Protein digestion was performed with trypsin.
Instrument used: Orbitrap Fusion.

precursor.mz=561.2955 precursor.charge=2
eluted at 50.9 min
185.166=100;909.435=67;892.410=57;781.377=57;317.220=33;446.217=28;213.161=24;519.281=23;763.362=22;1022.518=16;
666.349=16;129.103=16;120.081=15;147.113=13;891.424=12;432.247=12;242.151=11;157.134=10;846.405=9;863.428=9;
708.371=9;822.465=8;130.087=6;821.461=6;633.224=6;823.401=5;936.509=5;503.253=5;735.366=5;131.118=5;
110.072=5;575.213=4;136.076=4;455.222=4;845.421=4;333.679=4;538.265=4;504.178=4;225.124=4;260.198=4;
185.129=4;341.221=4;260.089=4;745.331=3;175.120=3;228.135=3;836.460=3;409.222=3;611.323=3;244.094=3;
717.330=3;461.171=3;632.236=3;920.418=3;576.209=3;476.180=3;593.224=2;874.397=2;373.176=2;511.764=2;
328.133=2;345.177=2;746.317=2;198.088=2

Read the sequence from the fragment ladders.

The neutral mass of the precursor (m/z 561.2955, 2+) is 1120.576 Da.

y ions read from the C-terminal end; the starting point is water plus a proton (19.018):
y1 147.113: +128.095 = K
y2 260.198: +113.085 = L/I
y3 317.220: +57.022 = G
y4 432.247: +115.027 = D
y5 519.281: +87.034 = S
y6 666.349: +147.068 = F
y7 781.377: +115.028 = tentatively D
y8 909.435: +128.058 = Q
y9 1022.518: +113.083 = L/I
Going from the last y ion to the whole peptide (MH+): 99.07 = V

b series, N-terminal end first, starting from the mass of a proton (1.007):
b2 213.161: +212.154 = a gap that fits L/I + V (order open)
b3 341.221: +128.060 = Q

Combined: VLQ[115.028]FSDGLK. These steps give only the mass of each gap. Leu and Ile weigh the same, so both are written L.

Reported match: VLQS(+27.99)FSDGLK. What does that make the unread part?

S(+27.99) weighs 115.027, for the gap of 115.028.
Calculated mass 1120.576 Da; observed 1120.576 Da.

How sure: 90%
Peak identities:
imm F: 120.081
y1-H2O: 129.103
y1-NH3: 130.087
y1: 147.113
a2: 185.166
b2: 213.161
internal LQ: 242.151
internal QS(+27.99): 244.094
internal SDG: 260.089
y2: 260.198
y3: 317.220
y6^2: 333.679
b3: 341.221
internal SDGL: 373.176
y4: 432.247
y8-H2O^2: 446.217
y8^2: 455.222
y9-NH3^2: 503.253
y9^2: 511.764
y5: 519.281
y6: 666.349
y7-H2O: 763.362
y7: 781.377
y8-H2O: 891.424
y8-NH3: 892.410
y8: 909.435
y9: 1022.518